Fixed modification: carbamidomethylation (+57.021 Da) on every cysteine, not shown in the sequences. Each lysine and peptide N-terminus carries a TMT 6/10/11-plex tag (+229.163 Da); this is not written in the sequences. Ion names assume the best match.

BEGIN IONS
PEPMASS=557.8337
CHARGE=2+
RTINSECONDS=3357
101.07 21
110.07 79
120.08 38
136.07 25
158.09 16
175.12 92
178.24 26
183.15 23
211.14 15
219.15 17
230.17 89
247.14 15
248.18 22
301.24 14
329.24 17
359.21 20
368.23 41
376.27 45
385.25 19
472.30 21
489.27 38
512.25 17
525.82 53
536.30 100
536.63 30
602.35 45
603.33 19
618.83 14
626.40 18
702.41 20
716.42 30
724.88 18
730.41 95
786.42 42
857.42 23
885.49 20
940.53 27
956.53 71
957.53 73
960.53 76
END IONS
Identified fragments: {"y1": 175.12, "y3": 385.25, "y5": 626.40, "y6": 786.42, "b1": 329.24, "b2": 489.27, "b3": 602.35, "b4": 730.41, "y1-NH3": 158.09, "y3-NH3": 368.23, "a1": 301.24, "a4": 702.41, "imm(Q)": 101.07, "whole tag": 230.17}
ID: VCLQPIR
Confidence in the match: confident
Close rivals: none
Modified residues: only the fixed ones | Matched intensity: 38% | Cleavages seen: 5 of 6 | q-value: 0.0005 | Precursor neutral mass: 1113.653 Da | Stretches of unproven order: P5-I6

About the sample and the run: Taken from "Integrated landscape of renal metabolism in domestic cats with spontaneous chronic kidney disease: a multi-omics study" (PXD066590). Species: Felis catus. Conditions of this sample: material: kidney cortex. For digestion, trypsin was used. Tandem mass spectra were obtained on Orbitrap Fusion Lumos.